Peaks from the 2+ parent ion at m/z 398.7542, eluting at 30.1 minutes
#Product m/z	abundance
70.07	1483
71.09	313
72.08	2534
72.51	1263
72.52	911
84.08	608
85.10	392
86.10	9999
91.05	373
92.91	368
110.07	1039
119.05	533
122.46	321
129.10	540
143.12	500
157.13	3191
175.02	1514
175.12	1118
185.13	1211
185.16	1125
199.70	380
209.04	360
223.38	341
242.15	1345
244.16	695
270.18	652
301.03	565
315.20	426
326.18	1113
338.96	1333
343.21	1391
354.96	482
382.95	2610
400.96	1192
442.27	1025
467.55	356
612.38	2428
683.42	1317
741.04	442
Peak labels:
70.07 → immonium P
72.08 → immonium V
86.10 → immonium L/I
157.13 → a2
175.12 → y1
185.13 → b2
242.15 → b3
270.18 → int GLV
326.18 → y3-NH3
343.21 → y3
442.27 → y4
612.38 → y6
683.42 → y7
Peptide: LAGLVPAR
Posterior probability: 0.99
Chemical formula: C36H65N11O9
Calculated mass: 795.4967 Da
Explained intensity: 60%
Protein: CinA-like protein (cinA, A0A0K2GDC1)
Protein's organism: Nitrospira moscoviensis
Stretches of unproven order: P6-A7

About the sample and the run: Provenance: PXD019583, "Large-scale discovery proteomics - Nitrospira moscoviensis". Sample: Nitrospira moscoviensis. Experimental condition: run type: fraction series; strain: M-1; genome: NZ_CP011801.1; material: cells; medium: NOB mineral salts medium with nitrite; setting: membrane bioreactor, steady state; extract: soluble protein fraction, high pH reversed-phase fractionated; fraction: high pH fraction 5. Proteins were proteolysed with trypsin. Instrument used: Q Exactive.